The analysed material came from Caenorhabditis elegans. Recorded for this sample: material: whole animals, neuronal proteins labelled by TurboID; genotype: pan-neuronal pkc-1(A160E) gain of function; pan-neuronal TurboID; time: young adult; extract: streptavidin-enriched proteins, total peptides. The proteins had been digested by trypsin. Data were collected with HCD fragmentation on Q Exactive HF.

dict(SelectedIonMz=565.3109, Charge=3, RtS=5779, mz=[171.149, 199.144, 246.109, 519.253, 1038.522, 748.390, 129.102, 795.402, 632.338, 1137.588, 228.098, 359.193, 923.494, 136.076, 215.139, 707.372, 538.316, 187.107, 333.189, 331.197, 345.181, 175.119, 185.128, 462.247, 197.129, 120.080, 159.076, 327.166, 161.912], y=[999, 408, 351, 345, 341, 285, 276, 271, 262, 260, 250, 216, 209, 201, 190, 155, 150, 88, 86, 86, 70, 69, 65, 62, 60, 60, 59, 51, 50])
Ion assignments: y1 175.119, y3 333.189, y5 519.253, y6 632.338, y7 795.402, y8 923.494, y8^2 462.247, y9 1038.522, y10 1137.588, y14^2 748.390, b2 199.144, a2 171.149, SA internal 159.076, AI internal 185.128, VS internal 187.107, SSA-18 internal 228.098, SSA internal 246.109, SSAI internal 359.193, immonium Y 136.076
Match: VVSSAIVDKYIGESAR (0.99)
Modifications: none
Molecular formula: C74H124N20O25
Calculated monoisotopic mass: 1692.9046 Da
Precursor error: +3.7 ppm
Share of listed intensity explained: 81%
Backbone bonds with an ion: 9 of 15
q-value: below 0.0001
Protein match: Probable 26S proteasome regulatory subunit 10B (rpt-4, O17071)
Residues: 215-230
Protein's organism: Caenorhabditis elegans
Precursor neutral mass: 1692.911 Da
Residues whose order the peaks leave open: S3-I6, G12-E13, S14-A15